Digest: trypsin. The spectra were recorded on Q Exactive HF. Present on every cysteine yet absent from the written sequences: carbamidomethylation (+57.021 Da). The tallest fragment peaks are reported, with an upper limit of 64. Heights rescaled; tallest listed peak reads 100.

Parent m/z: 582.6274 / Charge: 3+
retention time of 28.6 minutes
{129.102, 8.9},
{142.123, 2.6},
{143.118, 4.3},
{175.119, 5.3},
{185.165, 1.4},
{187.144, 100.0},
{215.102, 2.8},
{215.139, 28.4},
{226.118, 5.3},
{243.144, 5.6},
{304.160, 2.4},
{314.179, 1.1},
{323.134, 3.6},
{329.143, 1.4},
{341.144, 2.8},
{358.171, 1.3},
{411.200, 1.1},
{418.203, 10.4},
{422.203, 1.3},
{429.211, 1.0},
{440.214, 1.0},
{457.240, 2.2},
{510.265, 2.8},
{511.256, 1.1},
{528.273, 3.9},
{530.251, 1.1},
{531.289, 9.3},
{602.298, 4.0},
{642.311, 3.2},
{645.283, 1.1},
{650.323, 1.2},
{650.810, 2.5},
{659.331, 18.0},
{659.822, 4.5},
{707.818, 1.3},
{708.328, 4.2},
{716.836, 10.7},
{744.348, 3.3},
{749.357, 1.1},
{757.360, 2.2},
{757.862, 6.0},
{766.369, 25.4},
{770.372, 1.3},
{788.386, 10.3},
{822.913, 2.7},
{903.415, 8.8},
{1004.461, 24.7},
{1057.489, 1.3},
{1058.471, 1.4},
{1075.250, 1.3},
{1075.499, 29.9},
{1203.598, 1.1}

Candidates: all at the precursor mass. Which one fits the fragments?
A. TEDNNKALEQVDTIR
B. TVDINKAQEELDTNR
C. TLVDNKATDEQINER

The answer is C.

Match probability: 0.99
Explained peaks: 175.119: y1 | 187.144: a2 | 215.102: internal VD | 215.139: b2 | 243.144: internal NK | 304.160: y2 | 314.179: internal NKA | 329.143: internal VDN | 358.171: internal DNK | 418.203: y3 | 429.211: internal DNKA | 457.240: internal VDNK | 531.289: y4 | 602.298: y10²⁺ | 642.311: y5-NH3 | 650.323: y11-H2O²⁺ | 650.810: y11-NH3²⁺ | 659.331: y11²⁺ | 708.328: y12-NH3²⁺ | 716.836: y12²⁺ | 757.360: y13-H2O²⁺ | 757.862: y13-NH3²⁺ | 766.369: y13²⁺ | 770.372: y6-H2O | 788.386: y6 | 822.913: y14²⁺ | 903.415: y7 | 1004.461: y8 | 1057.489: y9-H2O | 1058.471: y9-NH3 | 1075.499: y9 | 1203.598: y10